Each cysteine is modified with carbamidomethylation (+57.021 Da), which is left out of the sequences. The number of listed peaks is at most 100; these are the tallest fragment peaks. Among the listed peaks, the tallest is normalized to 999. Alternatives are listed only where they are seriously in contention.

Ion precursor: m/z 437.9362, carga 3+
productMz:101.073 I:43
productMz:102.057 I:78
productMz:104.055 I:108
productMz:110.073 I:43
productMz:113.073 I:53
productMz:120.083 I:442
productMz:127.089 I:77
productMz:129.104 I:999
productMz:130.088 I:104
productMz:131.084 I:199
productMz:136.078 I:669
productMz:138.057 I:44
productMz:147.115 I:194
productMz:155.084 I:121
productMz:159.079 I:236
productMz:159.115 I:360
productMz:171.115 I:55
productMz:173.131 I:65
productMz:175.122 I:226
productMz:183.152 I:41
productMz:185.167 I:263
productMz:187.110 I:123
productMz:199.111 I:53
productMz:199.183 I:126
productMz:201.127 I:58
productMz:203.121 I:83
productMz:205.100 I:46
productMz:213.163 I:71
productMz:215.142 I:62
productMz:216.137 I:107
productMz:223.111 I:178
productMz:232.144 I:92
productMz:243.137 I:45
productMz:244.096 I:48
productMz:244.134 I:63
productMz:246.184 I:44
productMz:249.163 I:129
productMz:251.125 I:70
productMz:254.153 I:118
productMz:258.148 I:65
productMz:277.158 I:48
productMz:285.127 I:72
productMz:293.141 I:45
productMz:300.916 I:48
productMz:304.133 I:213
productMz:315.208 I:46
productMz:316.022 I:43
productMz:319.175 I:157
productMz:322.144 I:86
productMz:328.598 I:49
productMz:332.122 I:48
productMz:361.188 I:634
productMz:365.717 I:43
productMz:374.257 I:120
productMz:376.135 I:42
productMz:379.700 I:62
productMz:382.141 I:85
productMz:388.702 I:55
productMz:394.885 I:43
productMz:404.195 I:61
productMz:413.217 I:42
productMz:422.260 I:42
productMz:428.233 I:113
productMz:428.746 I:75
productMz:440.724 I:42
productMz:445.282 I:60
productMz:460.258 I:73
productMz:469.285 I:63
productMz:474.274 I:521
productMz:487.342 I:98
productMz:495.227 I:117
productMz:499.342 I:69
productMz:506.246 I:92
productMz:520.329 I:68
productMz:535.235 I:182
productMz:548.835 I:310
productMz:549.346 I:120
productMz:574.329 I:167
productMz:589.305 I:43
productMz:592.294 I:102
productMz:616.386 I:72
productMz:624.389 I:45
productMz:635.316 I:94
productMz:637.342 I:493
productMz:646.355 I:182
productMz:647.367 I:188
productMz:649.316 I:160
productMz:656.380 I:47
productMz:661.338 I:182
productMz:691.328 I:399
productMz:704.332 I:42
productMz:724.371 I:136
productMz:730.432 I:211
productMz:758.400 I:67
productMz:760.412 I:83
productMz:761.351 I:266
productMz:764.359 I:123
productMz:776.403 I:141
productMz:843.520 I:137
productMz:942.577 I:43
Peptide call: SKGPVINEIAKR - 0.90
Formula: C57H102N18O17
Precursor error: +15.0 ppm
Explained intensity: 12%
Backbone bonds with an ion: 8 of 11
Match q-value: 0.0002
From protein: Bifunctional oligoribonuclease/PAP phosphatase NrnA (RAK27_06335, A0AAW9K178)
Protein positions: 271-282
Taxon: Carnobacterium maltaromaticum
Precursor neutral mass: 1310.787 Da
Peak annotations: {"102.06": "E immonium", "175.12": "y1", "199.11": "b2-NH3", "216.14": "b2", "365.72": "y6++", "374.26": "y3", "422.26": "y7++", "469.29": "b5", "487.34": "y4", "520.33": "y9++", "548.84": "y10++", "616.39": "y5", "730.43": "y6", "843.52": "y7"}

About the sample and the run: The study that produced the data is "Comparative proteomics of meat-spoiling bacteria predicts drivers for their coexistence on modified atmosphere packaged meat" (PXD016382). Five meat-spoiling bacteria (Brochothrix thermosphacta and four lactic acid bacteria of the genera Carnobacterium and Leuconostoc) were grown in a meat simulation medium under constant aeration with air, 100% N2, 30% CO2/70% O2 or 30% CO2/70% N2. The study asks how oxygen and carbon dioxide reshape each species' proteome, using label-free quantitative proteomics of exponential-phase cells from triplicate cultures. The sample: material: bacterial cells; medium: meat simulation medium; time: exponential growth phase. For digestion, trypsin was used. The mass spectrometer used was Q Exactive HF-X, with HCD as the fragmentation method.